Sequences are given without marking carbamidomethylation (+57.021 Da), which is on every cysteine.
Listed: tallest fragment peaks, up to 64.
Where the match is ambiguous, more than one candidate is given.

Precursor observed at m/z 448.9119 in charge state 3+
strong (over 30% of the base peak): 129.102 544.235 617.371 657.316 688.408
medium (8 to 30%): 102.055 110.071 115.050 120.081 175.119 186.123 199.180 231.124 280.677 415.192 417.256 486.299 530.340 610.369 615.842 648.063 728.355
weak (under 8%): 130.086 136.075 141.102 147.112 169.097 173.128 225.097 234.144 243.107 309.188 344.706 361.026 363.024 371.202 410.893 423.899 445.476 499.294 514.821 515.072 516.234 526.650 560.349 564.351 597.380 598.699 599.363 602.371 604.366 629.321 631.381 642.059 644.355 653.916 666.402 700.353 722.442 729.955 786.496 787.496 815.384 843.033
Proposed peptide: REEELASLK[GG]R
Reliability: 0.99
Mods: a diglycine remnant of ubiquitin on K9
Matched intensity: 45%
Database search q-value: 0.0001
Organism: Mus musculus
Neutral mass: 1343.714 Da
Assigned peaks: immonium E 102.055, y1 175.119, y4++ 309.188, y5++ 344.706, b3 415.192, y2 417.256, y3 530.340, b4 544.235, y4-H2O 599.363, y4 617.371, a5 629.321, b5 657.316, y5 688.408, b6 728.355, b7 815.384

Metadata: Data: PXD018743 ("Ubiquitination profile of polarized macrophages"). The specimen is from Mus musculus. Experimental condition: material: macrophages; treatment: vehicle (PBS); extract: K-ε-GG ubiquitin remnant peptide enrichment. Protease used: trypsin. Instrument: Q Exactive, HCD.